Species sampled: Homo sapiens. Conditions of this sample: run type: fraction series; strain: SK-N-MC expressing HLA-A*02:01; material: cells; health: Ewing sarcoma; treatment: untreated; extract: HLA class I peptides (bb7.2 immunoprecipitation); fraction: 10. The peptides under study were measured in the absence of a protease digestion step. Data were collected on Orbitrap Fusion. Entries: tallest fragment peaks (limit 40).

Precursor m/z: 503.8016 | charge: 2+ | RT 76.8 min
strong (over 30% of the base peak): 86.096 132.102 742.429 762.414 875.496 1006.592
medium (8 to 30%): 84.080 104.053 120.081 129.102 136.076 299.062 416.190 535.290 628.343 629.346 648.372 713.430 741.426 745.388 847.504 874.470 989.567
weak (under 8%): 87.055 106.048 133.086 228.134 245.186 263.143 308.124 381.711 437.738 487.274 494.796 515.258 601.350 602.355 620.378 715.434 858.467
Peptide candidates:
* KVSGYLNLL [good]
PTMs: none | Elemental formula: C47H79N11O13 | Precursor mass error: +2.7 ppm | Intensity explained: 67% | Bond coverage: 4 of 8 | Measured neutral mass: 1005.589 Da | Order taken from the database: K1-Y5
Fragment annotation: 84.080 -> immonium K-NH3 | 86.096 -> immonium L/I | 87.055 -> immonium N | 132.102 -> y1 | 136.076 -> immonium Y | 228.134 -> int. LN | 245.186 -> y2 | 308.124 -> int. SGY | 381.711 -> b7^2 | 494.796 -> parent-H2O^2 | 535.290 -> b5 | 620.378 -> a6 | 648.372 -> b6 | 745.388 -> b7-NH3 | 762.414 -> b7 | 847.504 -> a8 | 858.467 -> b8-NH3 | 875.496 -> b8 | 1006.592 -> parent